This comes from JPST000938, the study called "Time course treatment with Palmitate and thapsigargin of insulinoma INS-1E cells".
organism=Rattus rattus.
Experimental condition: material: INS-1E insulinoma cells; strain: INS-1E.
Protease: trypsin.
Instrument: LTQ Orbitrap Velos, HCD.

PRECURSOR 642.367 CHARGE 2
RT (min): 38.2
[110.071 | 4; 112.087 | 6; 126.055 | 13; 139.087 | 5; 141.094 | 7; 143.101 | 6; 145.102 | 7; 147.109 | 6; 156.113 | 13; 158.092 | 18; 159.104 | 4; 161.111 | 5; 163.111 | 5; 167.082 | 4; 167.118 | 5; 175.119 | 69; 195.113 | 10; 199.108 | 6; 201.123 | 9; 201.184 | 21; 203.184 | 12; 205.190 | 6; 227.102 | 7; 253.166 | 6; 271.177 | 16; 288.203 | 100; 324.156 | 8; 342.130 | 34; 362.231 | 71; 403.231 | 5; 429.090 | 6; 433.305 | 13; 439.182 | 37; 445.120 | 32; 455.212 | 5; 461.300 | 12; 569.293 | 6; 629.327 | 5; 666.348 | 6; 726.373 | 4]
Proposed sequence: [iTRAQ8plex]-GVPPPEDLR (confidence 0.99)
Mods: an iTRAQ 8-plex tag on the N-terminus
Chemical formula: C50[13C]7H94N15[15N]O17
Calculated mass: 1282.7188 Da
Matched intensity: 70%
Bonds covered: 7 of 8
Protein: Pleckstrin homology domain containing A6 (Plekha6, A0A8I6AI30)
Position in protein: 325-333
Observed mass: 1282.719 Da
Ion assignments: [(112.087, "Imm-R-NH3"), (158.092, "y1-NH3"), (167.118, "internal-PP-CO"), (175.119, "y1"), (195.113, "internal-PP"), (199.108, "internal-PE-CO"), (227.102, "internal-PE"), (271.177, "y2-NH3"), (288.203, "y2"), (324.156, "internal-PPE"), (342.130, "internal-PED"), (362.231, "b1"), (403.231, "y3"), (433.305, "a2"), (439.182, "internal-PPED"), (455.212, "internal-PEDL"), (461.300, "b2"), (629.327, "y5"), (726.373, "y6")]